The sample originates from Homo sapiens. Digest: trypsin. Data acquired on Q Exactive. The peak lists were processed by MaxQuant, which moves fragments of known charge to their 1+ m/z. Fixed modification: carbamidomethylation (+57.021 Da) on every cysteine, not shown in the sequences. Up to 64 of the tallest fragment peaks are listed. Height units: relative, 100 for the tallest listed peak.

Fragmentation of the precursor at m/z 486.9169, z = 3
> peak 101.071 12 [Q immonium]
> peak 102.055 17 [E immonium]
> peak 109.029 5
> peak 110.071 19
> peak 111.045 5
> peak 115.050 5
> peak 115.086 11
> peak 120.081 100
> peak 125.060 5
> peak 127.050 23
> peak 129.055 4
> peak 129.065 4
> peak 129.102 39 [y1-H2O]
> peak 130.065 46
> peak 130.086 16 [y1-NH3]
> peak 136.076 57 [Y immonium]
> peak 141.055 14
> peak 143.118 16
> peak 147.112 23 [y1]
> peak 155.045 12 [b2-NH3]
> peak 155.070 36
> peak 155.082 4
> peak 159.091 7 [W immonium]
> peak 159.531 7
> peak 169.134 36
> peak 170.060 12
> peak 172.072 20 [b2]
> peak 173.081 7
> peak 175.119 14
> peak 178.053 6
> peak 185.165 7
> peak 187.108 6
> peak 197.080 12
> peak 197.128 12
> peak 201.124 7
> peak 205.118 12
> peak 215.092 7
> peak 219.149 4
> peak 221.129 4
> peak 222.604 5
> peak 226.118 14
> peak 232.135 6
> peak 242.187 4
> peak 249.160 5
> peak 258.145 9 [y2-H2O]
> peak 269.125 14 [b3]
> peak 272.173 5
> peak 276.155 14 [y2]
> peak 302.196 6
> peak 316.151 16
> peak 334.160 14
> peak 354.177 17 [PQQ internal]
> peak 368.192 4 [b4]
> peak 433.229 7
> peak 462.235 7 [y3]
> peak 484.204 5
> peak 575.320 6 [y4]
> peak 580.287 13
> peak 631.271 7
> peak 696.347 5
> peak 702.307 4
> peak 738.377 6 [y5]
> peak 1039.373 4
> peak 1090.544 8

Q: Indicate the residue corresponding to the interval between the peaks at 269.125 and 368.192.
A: The gap comes to 99.067. The residue that fits is valine (V), residue mass 99.068.

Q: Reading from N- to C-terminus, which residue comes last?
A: That is lysine (K).

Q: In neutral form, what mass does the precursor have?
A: Applying (m/z − 1.00728) × 3 yields 1457.729 Da.

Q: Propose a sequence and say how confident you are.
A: GNPVPQQYLWEK
Confidence: 99%